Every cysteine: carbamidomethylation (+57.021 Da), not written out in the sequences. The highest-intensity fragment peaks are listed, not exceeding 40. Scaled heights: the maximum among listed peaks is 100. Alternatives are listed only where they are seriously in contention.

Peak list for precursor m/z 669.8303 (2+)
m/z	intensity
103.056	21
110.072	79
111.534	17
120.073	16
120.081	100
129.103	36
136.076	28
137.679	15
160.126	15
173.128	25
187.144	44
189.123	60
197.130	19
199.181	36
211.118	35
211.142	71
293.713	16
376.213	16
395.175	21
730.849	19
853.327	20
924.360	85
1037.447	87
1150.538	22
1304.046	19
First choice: HEQLDDDALLLG
Probability correct: 90%
Competing matches: nothing close
Elemental formula: C57H91N15O22
Calculated mass: 1337.6463 Da
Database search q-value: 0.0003
Protein: ABC transporter ATP-binding protein (H16_A1397, Q0KBT8)
Organism: Cupriavidus necator
Residues the ladder does not order: H1-D7, L11-G12
Fragment matches: b9 1037.447 | b8 924.360 | imm H 110.072 | y2 189.123 | b10 1150.538 | b7 853.327

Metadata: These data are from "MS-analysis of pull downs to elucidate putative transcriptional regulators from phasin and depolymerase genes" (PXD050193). This sample is of Cupriavidus necator H16 origin. Experimental condition: strain: Re2058/pCB113 (derived from H16); material: promoter pull-down eluate from crude protein extract; medium: mineral salts medium with canola oil and urea; treatment: promoter DNA pull-down. The sample was digested using trypsin. Which instrument? Q Exactive HF. The peak lists were processed by MaxQuant, which moves fragments of known charge to their 1+ m/z.